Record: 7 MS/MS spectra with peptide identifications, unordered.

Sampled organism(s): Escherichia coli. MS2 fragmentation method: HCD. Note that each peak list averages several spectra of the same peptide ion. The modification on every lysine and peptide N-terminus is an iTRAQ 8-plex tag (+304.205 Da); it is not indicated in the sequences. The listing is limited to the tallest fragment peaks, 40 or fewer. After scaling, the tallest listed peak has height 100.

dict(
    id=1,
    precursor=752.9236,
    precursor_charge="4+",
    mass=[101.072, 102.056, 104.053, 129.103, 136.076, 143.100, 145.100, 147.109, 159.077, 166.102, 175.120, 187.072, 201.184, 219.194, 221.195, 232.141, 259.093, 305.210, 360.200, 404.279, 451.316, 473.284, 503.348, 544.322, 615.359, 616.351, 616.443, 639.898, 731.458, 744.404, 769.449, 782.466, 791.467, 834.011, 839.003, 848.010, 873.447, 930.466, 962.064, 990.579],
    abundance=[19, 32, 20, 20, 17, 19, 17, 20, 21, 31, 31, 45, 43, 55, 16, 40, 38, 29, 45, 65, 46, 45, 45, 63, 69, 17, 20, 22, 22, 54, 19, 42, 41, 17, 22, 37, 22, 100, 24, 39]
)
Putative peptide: VVIN[Deamidated]KDTTTIIDGVGEEAAIQGR
Confidence: high
Could also be: none
Fragment matches: 175.120 = y1+; 232.141 = y2+; 360.200 = y3+; 473.284 = y4+; 544.322 = y5+; 615.359 = y6+; 744.404 = y7+; 873.447 = y8+; 930.466 = y9+; 404.279 = b1+; 503.348 = b2+; 616.443 = b3+; 731.458 = b4+; 639.898 = b6++; 791.467 = b9++; 848.010 = b10++; 962.064 = b12++; 990.579 = b13++; 782.466 = b9-H2O++; 839.003 = b10-H2O++; 159.077 = int GE-CO; 187.072 = int GE; 259.093 = int EE; 101.072 = imm Q; 102.056 = imm E; 305.210 = cleaved tag

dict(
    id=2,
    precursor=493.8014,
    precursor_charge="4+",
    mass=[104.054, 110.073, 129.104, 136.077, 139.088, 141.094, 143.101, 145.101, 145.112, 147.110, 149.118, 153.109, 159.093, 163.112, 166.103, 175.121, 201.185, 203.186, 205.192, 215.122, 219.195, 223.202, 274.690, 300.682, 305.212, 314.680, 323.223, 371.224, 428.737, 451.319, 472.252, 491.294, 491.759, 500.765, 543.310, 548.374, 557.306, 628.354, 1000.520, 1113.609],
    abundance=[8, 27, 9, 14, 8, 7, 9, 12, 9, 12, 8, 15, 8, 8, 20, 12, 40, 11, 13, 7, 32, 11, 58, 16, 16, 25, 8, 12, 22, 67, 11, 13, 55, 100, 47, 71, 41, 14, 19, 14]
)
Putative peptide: WHLDSGLVVIPK
Confidence: high
Could also be: none
Fragment matches: 451.319 = y1+; 548.374 = y2+; 274.690 = y2++; 491.294 = b1+; 628.354 = b2+; 314.680 = b2++; 371.224 = b3++; 428.737 = b4++; 472.252 = b5++; 1000.520 = b6+; 500.765 = b6++; 1113.609 = b7+; 557.306 = b7++; 491.759 = b6-H2O++; 110.073 = imm H; 159.093 = imm W; 305.212 = cleaved tag

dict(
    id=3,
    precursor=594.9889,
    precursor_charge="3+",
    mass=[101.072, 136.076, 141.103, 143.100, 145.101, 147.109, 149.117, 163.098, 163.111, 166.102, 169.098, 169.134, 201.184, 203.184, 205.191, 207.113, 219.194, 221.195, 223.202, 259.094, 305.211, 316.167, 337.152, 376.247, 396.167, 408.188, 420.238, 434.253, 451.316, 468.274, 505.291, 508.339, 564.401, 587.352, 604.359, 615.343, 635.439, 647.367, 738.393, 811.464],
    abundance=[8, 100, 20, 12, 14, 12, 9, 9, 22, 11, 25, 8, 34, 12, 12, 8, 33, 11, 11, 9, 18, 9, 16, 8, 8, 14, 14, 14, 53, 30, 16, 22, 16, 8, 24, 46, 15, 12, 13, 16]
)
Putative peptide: YFPVYAN[Deamidated]DGK
Confidence: high
Could also be: none
Fragment matches: 451.316 = y1+; 508.339 = y2+; 738.393 = y4+; 468.274 = b1+; 615.343 = b2+; 811.464 = b4+; 587.352 = a2+; 136.076 = imm Y; 305.211 = cleaved tag

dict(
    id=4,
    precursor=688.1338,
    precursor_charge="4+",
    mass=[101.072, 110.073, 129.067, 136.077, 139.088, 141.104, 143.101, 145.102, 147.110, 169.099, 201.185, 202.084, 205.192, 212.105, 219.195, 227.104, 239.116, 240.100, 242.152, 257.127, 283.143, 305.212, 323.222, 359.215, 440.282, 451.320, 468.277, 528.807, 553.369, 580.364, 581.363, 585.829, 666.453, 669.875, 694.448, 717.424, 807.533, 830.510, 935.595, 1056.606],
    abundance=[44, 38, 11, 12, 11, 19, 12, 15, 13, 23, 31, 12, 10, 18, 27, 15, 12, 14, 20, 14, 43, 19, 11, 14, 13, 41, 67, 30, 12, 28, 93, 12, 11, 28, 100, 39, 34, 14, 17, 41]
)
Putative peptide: YLLLQQFSNPANPEIHEK
Confidence: high
Could also be: none
Fragment matches: 451.320 = y1+; 580.364 = y2+; 717.424 = y3+; 359.215 = y3++; 830.510 = y4+; 1056.606 = y6+; 528.807 = y6++; 585.829 = y7++; 669.875 = y9++; 468.277 = b1+; 581.363 = b2+; 694.448 = b3+; 807.533 = b4+; 935.595 = b5+; 440.282 = a1+; 553.369 = a2+; 666.453 = a3+; 141.104 = int PA-CO; 169.099 = int PA; 202.084 = int SN; 212.105 = int NP; 227.104 = int PE; 242.152 = int LQ; 257.127 = int QQ; 283.143 = int NPA; 101.072 = imm Q; 110.073 = imm H; 136.077 = imm Y; 305.212 = cleaved tag

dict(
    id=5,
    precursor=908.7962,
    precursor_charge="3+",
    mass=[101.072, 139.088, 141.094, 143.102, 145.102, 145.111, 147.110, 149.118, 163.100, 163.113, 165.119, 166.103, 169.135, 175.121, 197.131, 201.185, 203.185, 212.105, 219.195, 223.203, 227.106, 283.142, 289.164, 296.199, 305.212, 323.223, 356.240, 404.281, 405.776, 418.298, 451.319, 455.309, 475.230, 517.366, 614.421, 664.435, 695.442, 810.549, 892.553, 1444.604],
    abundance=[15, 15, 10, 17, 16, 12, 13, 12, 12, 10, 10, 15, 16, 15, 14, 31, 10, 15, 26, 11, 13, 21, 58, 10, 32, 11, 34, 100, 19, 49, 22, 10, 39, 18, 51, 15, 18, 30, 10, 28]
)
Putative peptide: VPLPVVAQTAPEQQEENN[Deamidated]ADNR
Confidence: fairly high
Could also be: none
Fragment matches: 175.121 = y1+; 289.164 = y2+; 475.230 = y4+; 1444.604 = y12+; 404.281 = b1+; 614.421 = b3+; 810.549 = b5+; 296.199 = int PVV; 101.072 = imm Q; 305.212 = cleaved tag

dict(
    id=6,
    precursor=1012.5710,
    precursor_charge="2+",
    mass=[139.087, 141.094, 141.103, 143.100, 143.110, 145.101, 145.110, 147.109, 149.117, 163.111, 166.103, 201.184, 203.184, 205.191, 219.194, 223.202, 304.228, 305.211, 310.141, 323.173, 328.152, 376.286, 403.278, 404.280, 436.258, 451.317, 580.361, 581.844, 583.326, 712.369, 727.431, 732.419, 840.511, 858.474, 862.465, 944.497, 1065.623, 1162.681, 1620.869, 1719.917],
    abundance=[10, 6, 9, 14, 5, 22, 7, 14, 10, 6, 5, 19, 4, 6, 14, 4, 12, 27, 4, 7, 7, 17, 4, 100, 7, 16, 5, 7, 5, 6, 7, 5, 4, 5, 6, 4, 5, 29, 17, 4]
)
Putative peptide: VPETMPPQLFEK
Confidence: high
Could also be: none
Fragment matches: 451.317 = y1+; 580.361 = y2+; 727.431 = y3+; 840.511 = y4+; 1065.623 = y6+; 1162.681 = y7+; 581.844 = y7++; 1620.869 = y11+; 404.280 = b1+; 862.465 = b5+; 376.286 = a1+; 310.141 = int PET-H2O; 323.173 = int PPQ; 328.152 = int PET; 436.258 = int PPQL; 583.326 = int PPQLF; 712.369 = int PPQLFE; 305.211 = cleaved tag

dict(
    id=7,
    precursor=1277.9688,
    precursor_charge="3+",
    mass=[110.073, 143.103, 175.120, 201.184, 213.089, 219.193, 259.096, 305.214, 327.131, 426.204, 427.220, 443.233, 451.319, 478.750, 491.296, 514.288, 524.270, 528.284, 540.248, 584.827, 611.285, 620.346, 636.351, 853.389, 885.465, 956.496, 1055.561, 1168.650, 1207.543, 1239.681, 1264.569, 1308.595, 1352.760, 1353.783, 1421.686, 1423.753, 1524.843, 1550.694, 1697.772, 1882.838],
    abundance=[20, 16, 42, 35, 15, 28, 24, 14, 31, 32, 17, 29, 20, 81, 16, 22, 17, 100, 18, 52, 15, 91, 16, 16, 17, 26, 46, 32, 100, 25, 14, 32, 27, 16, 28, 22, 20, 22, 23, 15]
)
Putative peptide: WQHEAVIALATPDNVNAFELTPQEAEEWYR
Confidence: high
Could also be: none
Fragment matches: 175.120 = y1+; 524.270 = y3+; 853.389 = y6+; 1207.543 = y9+; 1308.595 = y10+; 1421.686 = y11+; 1550.694 = y12+; 1697.772 = y13+; 1882.838 = y15+; 491.296 = b1+; 885.465 = b4+; 443.233 = b4++; 956.496 = b5+; 478.750 = b5++; 1055.561 = b6+; 528.284 = b6++; 1168.650 = b7+; 584.827 = b7++; 1239.681 = b8+; 620.346 = b8++; 1352.760 = b9+; 1524.843 = b11+; 213.089 = int PD; 259.096 = int EE; 327.131 = int PDN; 426.204 = int PDNV; 540.248 = int PDNVN; 611.285 = int PDNVNA; 110.073 = imm H; 305.214 = cleaved tag; 1353.783 = b9+ isotope